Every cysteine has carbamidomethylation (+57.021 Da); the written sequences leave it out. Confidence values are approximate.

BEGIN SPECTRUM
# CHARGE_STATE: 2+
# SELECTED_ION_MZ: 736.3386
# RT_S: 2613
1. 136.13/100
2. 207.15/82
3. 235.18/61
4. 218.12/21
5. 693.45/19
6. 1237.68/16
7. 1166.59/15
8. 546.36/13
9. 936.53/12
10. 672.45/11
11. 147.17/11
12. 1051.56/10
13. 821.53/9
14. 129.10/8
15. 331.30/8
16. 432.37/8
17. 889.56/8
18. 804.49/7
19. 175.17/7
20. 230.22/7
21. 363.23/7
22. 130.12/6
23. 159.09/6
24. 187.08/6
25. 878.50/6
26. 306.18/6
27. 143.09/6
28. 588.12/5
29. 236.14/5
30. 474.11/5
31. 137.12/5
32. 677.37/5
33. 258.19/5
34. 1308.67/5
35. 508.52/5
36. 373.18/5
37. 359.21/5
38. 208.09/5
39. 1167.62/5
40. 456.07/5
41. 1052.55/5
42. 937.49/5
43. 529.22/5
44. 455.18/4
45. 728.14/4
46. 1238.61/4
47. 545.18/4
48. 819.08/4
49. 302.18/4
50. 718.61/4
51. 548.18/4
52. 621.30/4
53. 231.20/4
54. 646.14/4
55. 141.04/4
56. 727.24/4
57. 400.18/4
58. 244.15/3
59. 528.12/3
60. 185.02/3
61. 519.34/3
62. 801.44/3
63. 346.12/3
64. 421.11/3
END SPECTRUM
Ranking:
#1 YAADDDQFNTIAK (0.99)
Theoretical neutral mass: 1470.6627 Da
Bond coverage: 11 of 12
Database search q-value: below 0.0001
Taxon: Mycolicibacterium smegmatis
Neutral mass: 1470.663 Da
Order taken from the database: Y1-A2
Ions assigned: y1-H2O+ 129.10, y1+ 147.17, a2+ 207.15, y2+ 218.12, b2+ 235.18, b3+ 306.18, y3+ 331.30, b4+ 421.11, y4+ 432.37, y5+ 546.36, y6+ 693.45, y7-NH3+ 804.49, y7+ 821.53, y8+ 936.53, y8+ iso1 937.49, y9+ 1051.56, y9+ iso1 1052.55, y10+ 1166.59, y10+ iso1 1167.62, y11+ 1237.68, y11+ iso1 1238.61

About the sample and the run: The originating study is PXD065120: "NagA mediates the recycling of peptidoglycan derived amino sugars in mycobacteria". Species: Mycolicibacterium smegmatis. Recorded for this sample: material: whole cells; medium: Middlebrook 7H9; time: mid-exponential phase (OD600 0.8); genotype: wild type. For digestion, trypsin was used. Analysis was carried out on Orbitrap Fusion. Expect fragment mass errors of up to 0.5 m/z.